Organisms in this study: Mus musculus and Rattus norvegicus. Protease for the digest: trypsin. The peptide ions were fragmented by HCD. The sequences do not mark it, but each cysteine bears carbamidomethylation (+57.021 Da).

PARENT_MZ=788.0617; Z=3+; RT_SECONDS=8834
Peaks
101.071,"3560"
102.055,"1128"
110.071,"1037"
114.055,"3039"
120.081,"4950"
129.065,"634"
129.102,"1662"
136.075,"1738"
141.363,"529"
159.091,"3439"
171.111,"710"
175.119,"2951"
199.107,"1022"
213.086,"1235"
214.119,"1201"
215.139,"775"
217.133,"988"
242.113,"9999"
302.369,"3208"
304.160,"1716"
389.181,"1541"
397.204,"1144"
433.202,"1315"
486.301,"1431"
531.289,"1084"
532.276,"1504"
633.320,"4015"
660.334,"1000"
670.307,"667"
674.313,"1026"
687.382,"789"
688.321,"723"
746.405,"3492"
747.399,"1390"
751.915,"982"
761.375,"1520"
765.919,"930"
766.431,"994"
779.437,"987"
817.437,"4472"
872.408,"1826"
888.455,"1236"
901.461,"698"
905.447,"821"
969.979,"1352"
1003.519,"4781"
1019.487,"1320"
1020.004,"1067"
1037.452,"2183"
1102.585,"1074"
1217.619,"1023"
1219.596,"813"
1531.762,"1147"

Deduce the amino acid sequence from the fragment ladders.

The precursor ion (m/z 788.0617, charge 3+) has a neutral mass of 2361.163 Da.

y ladder, starting at 19.018 for water plus a proton, read from the C-terminus:
y1 175.119: +156.101 = R
y2 304.160: +129.041 = E
y3 433.202: +129.042 = E
y4 532.276: +99.074 = V
y5 633.320: +101.044 = T
y6 746.405: +113.085 = L/I
y7 817.437: +71.032 = A
y8 1003.519: +186.082 = W
y9 1102.585: +99.066 = V
y10 1217.619: +115.034 = D
y? 1531.762: +314.143 = maybe Q + W; order not shown
From the last y ion to the whole peptide (MH+): 830.41 = a gap, not read here

b ladder from the N-terminus, baseline proton = 1.007:
b1 114.055: +113.048 = A with the terminal +42.01
b2 242.113: +128.058 = Q
b3 389.181: +147.068 = F

Joining the ladders at b 389.181 and y 1531.762: 442.23 = a gap, not read here

Combined: [Acetyl]-AQF[442.23][314.143]DVWALTVEER. These steps give only the mass of each gap. I and L are not distinguished.

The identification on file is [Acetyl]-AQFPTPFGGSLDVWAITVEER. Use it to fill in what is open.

PTPF accounts for the 442.23 gap (calc. 442.222).
GGSL accounts for the 314.143 gap (calc. 314.159).
The whole peptide comes to 2361.164 Da, against 2361.163 measured.

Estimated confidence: near certain, 99%
What each peak is: [(175.119, "y1"), (304.160, "y2"), (433.202, "y3"), (532.276, "y4"), (633.320, "y5"), (746.405, "y6"), (817.437, "y7"), (1003.519, "y8"), (1102.585, "y9"), (1217.619, "y10"), (1531.762, "y14"), (114.055, "b1"), (242.113, "b2"), (389.181, "b3"), (214.119, "a2"), (171.111, "internal PT-28"), (199.107, "internal PT"), (215.139, "internal IT"), (101.071, "imm(Q)"), (102.055, "imm(E)"), (120.081, "imm(F)"), (159.091, "imm(W)"), (747.399, "y6+i")]